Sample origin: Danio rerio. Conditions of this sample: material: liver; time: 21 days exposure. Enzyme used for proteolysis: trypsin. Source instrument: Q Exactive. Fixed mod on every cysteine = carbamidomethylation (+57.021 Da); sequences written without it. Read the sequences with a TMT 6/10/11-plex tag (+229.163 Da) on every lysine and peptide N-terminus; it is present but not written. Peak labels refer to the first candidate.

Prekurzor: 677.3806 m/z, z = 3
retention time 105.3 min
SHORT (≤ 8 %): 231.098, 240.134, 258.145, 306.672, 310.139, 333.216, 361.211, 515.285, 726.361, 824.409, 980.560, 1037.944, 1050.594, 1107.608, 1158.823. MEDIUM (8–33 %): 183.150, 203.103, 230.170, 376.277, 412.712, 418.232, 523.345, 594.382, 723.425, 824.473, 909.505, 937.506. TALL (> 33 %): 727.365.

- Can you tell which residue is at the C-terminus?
  K, that is, lysine.

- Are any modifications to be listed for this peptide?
  No reportable modification.

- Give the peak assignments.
  203.103 [TE-CO internal], 230.170 [cleaved tag], 231.098 [TE internal], 240.134 [GVT-H2O internal], 258.145 [GVT internal], 310.139 [PPD internal], 333.216 [a(1)+], 361.211 [b(1)+], 376.277 [y(1)+], 418.232 [b(2)+], 515.285 [b(3)+], 523.345 [y(2)+], 594.382 [y(3)+], 723.425 [y(4)+], 727.365 [b(5)+], 824.473 [y(5)+], 909.505 [a(7)+], 937.506 [b(7)+], 980.560 [y(7)+], 1050.594 [b(8)+], 1107.608 [b(9)+]

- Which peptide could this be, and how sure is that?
  MGPPDPILGVTEAFK
How sure: confident
Close rivals: none

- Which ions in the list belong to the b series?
  b1, b2, b3, b5, b7, b8 and b9.

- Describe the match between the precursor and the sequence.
  The calculated m/z comes out at 677.3847, for an error of -6.1 ppm.